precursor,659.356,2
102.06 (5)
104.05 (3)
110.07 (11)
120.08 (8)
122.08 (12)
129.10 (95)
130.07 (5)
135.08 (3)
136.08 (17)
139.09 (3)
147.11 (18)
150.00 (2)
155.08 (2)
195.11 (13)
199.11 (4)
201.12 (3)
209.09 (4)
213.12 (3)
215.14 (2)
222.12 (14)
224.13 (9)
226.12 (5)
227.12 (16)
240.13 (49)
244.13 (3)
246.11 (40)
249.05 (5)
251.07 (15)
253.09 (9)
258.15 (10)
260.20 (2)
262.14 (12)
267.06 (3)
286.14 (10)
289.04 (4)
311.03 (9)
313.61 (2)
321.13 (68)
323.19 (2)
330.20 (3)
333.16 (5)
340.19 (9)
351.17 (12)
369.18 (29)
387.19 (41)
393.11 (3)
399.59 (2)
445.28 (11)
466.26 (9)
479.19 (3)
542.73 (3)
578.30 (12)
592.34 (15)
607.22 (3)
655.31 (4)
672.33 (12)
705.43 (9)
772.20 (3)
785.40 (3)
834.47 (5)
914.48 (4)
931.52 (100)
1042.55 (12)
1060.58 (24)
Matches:
  EKEPEIFNAIK [high, 99%]
PTMs: none | Chemical formula: C60H96N14O19 | Calculated monoisotopic mass: 1316.6976 Da | Matched intensity: 55% | Cleavages seen: 8 of 10 | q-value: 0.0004 | Observed mass: 1316.697 Da
Assignments: y1 = 147.11, y2 = 260.20, y4 = 445.28, y5 = 592.34, y6 = 705.43, y7 = 834.47, y8 = 931.52, y8++ = 466.26, y9 = 1060.58, b2 = 258.15, b3 = 387.19, y1-H2O = 129.10, y8-NH3 = 914.48, y9-H2O = 1042.55, b2-H2O = 240.13, b3-H2O = 369.18, a1 = 102.06, int. FNA = 333.16, int. PEI = 340.19, Imm-F = 120.08

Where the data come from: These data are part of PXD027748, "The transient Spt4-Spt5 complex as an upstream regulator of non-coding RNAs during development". organism=Paramecium tetraurelia. Recorded for this sample: material: whole-cell extract; time: beginning of sexual cycle (meiosis); medium: WGP medium, then starved; extract: anti-FLAG immunoprecipitate. Peptides were generated by digestion with trypsin. These spectra were measured on Q Exactive.